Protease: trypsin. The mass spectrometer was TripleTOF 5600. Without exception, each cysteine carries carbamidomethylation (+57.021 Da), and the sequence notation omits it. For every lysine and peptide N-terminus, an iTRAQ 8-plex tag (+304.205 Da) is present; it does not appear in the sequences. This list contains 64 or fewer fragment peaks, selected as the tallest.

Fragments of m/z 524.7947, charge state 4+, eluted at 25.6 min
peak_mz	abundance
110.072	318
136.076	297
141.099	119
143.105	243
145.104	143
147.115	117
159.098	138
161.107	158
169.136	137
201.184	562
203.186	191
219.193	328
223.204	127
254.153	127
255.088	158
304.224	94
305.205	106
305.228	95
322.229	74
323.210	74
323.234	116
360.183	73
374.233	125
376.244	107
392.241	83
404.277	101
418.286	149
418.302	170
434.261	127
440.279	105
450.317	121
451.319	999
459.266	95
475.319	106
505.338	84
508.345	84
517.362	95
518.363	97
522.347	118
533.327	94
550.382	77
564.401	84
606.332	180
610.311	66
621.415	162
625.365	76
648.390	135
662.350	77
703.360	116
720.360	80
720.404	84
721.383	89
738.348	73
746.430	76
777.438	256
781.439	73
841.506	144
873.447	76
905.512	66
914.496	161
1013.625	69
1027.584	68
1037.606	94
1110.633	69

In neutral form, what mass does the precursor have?
2095.150 Da, which is the difference m/z − 1.00728 multiplied by 4.

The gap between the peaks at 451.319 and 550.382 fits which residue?
With a residue mass of 99.068, valine (V) matches the gap of 99.063.

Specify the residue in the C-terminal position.
K, that is, lysine.

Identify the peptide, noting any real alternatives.
- IVMEHITTMDAVK 99%

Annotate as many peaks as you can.
y1 at 451.319 | y2 at 550.382 | y3 at 621.415 | b1 at 418.302 | b2 at 517.362 | b3 at 648.390 | b4 at 777.438 | b5 at 914.496 | b6 at 1027.584 | b7-H2O at 1110.633 | b8-H2O++ at 606.332 | imm. H at 110.072

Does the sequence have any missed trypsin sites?
No site was missed.

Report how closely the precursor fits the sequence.
Error in ppm: -6.4 (calculated m/z 524.7980).